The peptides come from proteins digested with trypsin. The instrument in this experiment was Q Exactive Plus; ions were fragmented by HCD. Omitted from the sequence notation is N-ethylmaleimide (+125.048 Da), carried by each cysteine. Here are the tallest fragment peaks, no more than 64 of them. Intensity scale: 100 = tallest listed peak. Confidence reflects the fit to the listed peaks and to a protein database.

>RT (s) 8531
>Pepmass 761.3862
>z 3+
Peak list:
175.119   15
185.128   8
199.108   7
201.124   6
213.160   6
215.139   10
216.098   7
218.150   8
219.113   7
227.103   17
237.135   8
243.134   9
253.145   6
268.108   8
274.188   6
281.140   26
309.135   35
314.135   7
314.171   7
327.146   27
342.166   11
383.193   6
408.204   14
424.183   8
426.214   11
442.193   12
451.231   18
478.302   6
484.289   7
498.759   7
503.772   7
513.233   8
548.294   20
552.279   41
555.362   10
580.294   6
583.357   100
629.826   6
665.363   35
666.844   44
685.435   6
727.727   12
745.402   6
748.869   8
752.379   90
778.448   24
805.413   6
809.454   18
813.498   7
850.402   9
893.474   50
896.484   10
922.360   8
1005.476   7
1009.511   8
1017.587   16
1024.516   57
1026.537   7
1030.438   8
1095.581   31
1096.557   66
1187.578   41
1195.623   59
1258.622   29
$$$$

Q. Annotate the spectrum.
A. y1 +R 175.119 | y3 +FE 451.231 | y4 +T 552.279 | y5 +L 665.363 | y6 +L 778.448 | y7 +D 893.474 | y8 +M 1024.516 | y9 +Y 1187.578 | y14²⁺ 850.402 | b4 484.289 | b5 +V 583.357 | b7 +PE 809.454 | b8 +S 896.484 | b10 +QA 1095.581 | b10²⁺ 548.294 | b11²⁺ +Y 629.826 | y17-NH3²⁺ 1005.476 | b9-H2O²⁺ 503.772 | a5 555.362 | int. PE-CO 199.108 | int. LV 213.160 | int. LT 215.139 | int. SQ 216.098 | int. PE 227.103 | int. PES 314.135 | int. PESQ 442.193 | int. PESQA 513.233

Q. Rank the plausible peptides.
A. {"VRDLVPESQAYMDLLTFER": "secure"}

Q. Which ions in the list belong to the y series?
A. y1, y3, y4, y5, y6, y7, y8, y9 and y14.

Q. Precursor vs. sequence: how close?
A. Calc. m/z 761.3877, error -2.0 ppm.

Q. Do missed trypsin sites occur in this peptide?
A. Cleavage was missed after R2, for a total of 1.